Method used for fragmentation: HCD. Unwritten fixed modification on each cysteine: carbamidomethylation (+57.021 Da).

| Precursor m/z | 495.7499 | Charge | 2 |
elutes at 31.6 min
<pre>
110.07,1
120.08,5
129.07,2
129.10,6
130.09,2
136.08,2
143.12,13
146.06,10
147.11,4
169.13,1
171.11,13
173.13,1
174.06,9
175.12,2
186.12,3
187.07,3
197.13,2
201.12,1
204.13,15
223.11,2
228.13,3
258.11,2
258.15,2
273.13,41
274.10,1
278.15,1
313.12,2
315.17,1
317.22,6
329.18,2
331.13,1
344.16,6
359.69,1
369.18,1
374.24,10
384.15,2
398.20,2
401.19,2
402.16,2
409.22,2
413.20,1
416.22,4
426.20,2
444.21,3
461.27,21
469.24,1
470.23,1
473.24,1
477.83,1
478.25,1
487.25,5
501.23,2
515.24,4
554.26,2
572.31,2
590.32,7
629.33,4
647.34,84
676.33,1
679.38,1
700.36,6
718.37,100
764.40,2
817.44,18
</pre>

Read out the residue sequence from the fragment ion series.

Converting the precursor at m/z 495.7499 (2+) to neutral mass gives 989.485 Da.

Beginning at water plus a proton (19.018), read the y ions from the C-terminus:
y1 147.11: +128.09 = K
y2 204.13: +57.02 = G
y3 317.22: +113.09 = L/I
y4 374.24: +57.02 = G
y5 461.27: +87.03 = S
y6 590.32: +129.05 = E
y7 647.34: +57.02 = G
y8 718.37: +71.03 = A
y9 817.44: +99.07 = V
From the last y ion to the whole peptide (MH+): 173.05 = M with the terminal +42.01

From the N-terminus, the b series, with one proton (1.007) as its origin:
b1 174.06: +173.05 = M with the terminal +42.01
b2 273.13: +99.07 = V
b3 344.16: +71.03 = A
b4 401.19: +57.03 = G

(ac)-MVAGESGLGK matches; calculated mass 989.485 Da. Telling L from I takes more than these masses.

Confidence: near certain
Labelled peaks: [(129.07, "int. AG"), (129.10, "y1-H2O+"), (130.09, "y1-NH3+"), (143.12, "int. VA-CO"), (146.06, "a1+"), (147.11, "y1+"), (171.11, "int. VA"), (174.06, "b1+"), (186.12, "y2-H2O+"), (187.07, "int. GE"), (204.13, "y2+"), (228.13, "int. VAG"), (258.11, "int. AGE"), (258.15, "int. SGL"), (273.13, "b2+"), (274.10, "int. GES"), (315.17, "y7-H2O++"), (317.22, "y3+"), (331.13, "int. GESG"), (344.16, "b3+"), (359.69, "y8++"), (374.24, "y4+"), (401.19, "b4+"), (409.22, "y9++"), (461.27, "y5+"), (572.31, "y6-H2O+"), (590.32, "y6+"), (629.33, "y7-H2O+"), (647.34, "y7+"), (700.36, "y8-H2O+"), (718.37, "y8+"), (817.44, "y9+")]